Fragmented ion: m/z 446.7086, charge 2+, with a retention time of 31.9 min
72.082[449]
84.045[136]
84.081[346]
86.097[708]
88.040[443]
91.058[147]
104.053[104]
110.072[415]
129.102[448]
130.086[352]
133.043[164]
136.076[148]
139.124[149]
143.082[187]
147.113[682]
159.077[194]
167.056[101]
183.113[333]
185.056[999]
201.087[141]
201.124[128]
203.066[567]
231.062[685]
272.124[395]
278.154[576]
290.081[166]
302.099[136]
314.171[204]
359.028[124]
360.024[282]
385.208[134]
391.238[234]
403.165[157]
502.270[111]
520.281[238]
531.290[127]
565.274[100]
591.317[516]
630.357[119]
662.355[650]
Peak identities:
84.05	imm(E-H2O)
84.08	imm(K-NH3)
86.10	imm(L/I)
88.04	imm(D)
104.05	imm(M)
129.10	y1-H2O+
130.09	y1-NH3+
147.11	y1+
159.08	a2+
302.10	DAD internal
391.24	y3+
502.27	y4-H2O+
520.28	y4+
Candidate: ADADEMIK
Match probability: 0.85
Alternative assignments: ADDAEMIK, probability 0.05
These differ by one swap of neighbours.
Elemental formula: C36H61N9O15S
Mass error: +2.1 ppm
Backbone bonds with an ion: 3 of 7
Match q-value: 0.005
Protein: Large ribosomal subunit protein bL12 (rplL, A0A1I3L4A4)
Observed mass: 891.403 Da
Order not shown by the fragments: A1-D4, M6-I7

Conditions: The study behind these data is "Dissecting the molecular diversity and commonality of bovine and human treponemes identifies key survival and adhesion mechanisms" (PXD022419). Experimental condition: organism: Treponema phagedenis; material: cell pellet. The digest was prepared with trypsin. MS instrument: Q Exactive.